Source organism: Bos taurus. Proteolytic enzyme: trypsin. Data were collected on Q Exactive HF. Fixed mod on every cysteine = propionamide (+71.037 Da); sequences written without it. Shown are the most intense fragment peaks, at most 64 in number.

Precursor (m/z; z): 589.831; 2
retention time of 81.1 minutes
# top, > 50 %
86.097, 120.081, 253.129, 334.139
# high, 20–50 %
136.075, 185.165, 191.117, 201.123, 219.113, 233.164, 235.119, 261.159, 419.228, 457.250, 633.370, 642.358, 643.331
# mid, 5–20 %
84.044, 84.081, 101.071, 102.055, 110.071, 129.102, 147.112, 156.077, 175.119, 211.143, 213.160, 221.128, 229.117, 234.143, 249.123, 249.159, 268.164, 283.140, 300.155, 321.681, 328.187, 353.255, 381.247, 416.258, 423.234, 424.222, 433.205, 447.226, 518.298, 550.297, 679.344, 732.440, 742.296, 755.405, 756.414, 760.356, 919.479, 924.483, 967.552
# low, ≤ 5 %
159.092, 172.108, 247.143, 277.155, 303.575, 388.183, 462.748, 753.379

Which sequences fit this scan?
FADIVPLGLPH, 0.99

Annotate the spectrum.
156.077 -> y1; 253.129 -> y2; 423.234 -> y4; 633.370 -> y6; 732.440 -> y7; 219.113 -> b2; 334.139 -> b3; 447.226 -> b4; 235.119 -> y2-18; 191.117 -> a2; 419.228 -> a4; 185.165 -> internal IV-28; 201.123 -> internal DI-28; 211.143 -> internal PL; 213.160 -> internal IV; 229.117 -> internal DI; 268.164 -> internal PLG; 300.155 -> internal ADI; 328.187 -> internal DIV; 381.247 -> internal PLGL; 86.097 -> imm(L/I); 110.071 -> imm(H); 120.081 -> imm(F)

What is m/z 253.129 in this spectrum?
mz=253.129; ion=y2; description=the last 2 residues (PH), charge 1+